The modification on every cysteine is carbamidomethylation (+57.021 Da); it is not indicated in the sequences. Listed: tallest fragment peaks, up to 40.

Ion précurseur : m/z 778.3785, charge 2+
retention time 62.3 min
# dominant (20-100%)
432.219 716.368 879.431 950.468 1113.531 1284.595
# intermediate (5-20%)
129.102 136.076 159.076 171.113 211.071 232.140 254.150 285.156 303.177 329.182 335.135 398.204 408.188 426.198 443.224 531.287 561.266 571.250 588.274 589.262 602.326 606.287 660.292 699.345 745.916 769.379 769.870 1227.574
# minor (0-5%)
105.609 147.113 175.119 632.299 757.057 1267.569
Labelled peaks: 175.119 -> y1, 232.140 -> y2, 303.177 -> y3, 432.219 -> y4, 531.287 -> y5, 602.326 -> y6, 716.368 -> y7, 879.431 -> y8, 950.468 -> y9, 1113.531 -> y10, 1227.574 -> y11, 1284.595 -> y12, 699.345 -> y13++, 159.076 -> b2, 329.182 -> b4, 443.224 -> b5, 606.287 -> b6, 1267.569 -> y12-NH3, 254.150 -> b3-H2O, 426.198 -> b5-NH3, 588.274 -> b6-H2O, 589.262 -> b6-NH3, 660.292 -> b7-NH3, 769.379 -> p-H2O++, 769.870 -> p-NH3++, 171.113 -> int LG, 285.156 -> int LGN, 335.135 -> int GNY, 136.076 -> Imm-Y
Candidate: ASLGNYAYNAVEAGR
Conf.: 0.99
Other possibilities: -
Modified residues: none
Calculated monoisotopic mass: 1554.7427 Da
Explained intensity: 88%
Cleavages seen: 13 of 14
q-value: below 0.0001
Measured neutral mass: 1554.742 Da
Residues whose order the peaks leave open: A1-S2

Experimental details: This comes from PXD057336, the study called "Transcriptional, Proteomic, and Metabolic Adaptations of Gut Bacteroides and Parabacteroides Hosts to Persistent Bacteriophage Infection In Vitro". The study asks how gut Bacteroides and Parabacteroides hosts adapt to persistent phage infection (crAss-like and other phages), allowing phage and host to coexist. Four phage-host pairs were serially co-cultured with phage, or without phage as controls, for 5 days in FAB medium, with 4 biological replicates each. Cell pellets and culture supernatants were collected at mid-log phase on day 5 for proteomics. Protease used: trypsin. Acquisition details: instrument Orbitrap Exploris 480, fragmentation HCD.